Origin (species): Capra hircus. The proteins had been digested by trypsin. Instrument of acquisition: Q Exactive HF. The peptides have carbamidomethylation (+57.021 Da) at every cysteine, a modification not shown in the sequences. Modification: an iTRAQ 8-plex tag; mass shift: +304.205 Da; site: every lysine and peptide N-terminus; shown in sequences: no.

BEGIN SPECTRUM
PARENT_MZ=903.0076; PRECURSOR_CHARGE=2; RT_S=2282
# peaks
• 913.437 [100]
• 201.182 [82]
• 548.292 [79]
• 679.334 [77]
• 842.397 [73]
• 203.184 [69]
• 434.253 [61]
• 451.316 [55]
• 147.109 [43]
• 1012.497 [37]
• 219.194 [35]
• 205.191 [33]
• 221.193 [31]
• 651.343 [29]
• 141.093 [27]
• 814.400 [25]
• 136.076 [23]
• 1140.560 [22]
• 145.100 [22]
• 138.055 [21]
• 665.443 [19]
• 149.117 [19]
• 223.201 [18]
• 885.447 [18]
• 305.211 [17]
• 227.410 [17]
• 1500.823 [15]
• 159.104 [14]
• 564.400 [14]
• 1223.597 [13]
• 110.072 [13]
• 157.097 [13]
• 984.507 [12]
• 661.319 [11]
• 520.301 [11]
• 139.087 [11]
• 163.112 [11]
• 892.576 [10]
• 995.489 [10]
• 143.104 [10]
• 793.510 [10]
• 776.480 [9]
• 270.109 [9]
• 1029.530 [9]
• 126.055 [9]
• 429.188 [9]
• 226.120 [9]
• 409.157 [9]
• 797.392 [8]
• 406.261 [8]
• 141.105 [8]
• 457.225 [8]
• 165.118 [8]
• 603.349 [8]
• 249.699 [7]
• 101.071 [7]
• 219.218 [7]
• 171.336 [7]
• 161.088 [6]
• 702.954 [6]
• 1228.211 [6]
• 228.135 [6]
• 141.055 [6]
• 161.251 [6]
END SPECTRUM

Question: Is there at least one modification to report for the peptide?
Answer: The answer is no.

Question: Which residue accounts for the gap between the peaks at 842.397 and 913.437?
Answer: The distance between the peaks is 71.040, which fits the residue mass of alanine (A), 71.037.

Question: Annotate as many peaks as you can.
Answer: 451.316 -> y1+ | 564.400 -> y2+ | 665.443 -> y3+ | 793.510 -> y4+ | 892.576 -> y5+ | 434.253 -> b1+ | 548.292 -> b2+ | 679.334 -> b3+ | 842.397 -> b4+ | 913.437 -> b5+ | 1012.497 -> b6+ | 1140.560 -> b7+ | 776.480 -> y4-NH3+ | 661.319 -> b3-H2O+ | 995.489 -> b6-NH3+ | 1223.597 -> b8-H2O+ | 406.261 -> a1+ | 520.301 -> a2+ | 651.343 -> a3+ | 814.400 -> a4+ | 984.507 -> a6+ | 228.135 -> internal VQ | 101.071 -> imm(Q) | 136.076 -> imm(Y) | 305.211 -> whole tag

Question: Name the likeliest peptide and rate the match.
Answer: ENMYAVQTLK
Posterior probability: 0.99

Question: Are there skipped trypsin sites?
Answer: Missed sites: 0.